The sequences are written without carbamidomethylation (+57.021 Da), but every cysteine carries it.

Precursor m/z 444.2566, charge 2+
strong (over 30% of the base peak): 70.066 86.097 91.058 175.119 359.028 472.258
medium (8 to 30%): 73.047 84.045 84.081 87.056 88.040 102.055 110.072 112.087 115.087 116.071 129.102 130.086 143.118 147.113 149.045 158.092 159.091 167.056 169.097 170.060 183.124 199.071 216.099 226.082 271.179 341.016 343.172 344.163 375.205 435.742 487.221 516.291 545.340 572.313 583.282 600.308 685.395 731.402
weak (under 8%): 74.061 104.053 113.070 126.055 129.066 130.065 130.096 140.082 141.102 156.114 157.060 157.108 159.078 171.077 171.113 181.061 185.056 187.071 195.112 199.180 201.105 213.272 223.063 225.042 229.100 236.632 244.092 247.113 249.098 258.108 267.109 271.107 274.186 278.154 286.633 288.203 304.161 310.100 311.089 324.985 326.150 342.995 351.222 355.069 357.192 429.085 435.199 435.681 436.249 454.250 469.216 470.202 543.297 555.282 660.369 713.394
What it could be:
#1 RADGSLIR	99%
Monoisotopic mass: 886.4985 Da
Precursor error: +0.2 ppm
Share of listed intensity explained: 31%
Bond coverage: 6 of 7
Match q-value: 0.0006
Order not fixed by the main ion series: G4-S5
Ions assigned: immonium L/I = 86.097, y1 = 175.119, p-NH3++ = 435.742, y5 = 545.340, immonium R-NH3 = 112.087, b6 = 600.308, immonium D = 88.040, a6 = 572.313, y1-NH3 = 158.092, b3 = 343.172, b5 = 487.221, y7 = 731.402, a7 = 685.395, y2-NH3 = 271.179, b6-NH3 = 583.282, y1-H2O = 157.108, int ADG = 244.092, y6 = 660.369, b5-NH3 = 470.202, b7 = 713.394, y2 = 288.203, b5-H2O = 469.216

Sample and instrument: The sample originates from Hyphomicrobium sp. MC8b. The sample: strain: MC8b; material: cells; medium: mineral minimal medium; time: exponential phase; genome: PRJEB40967. Proteins were digested with trypsin. What were the spectra measured on? Q Exactive HF.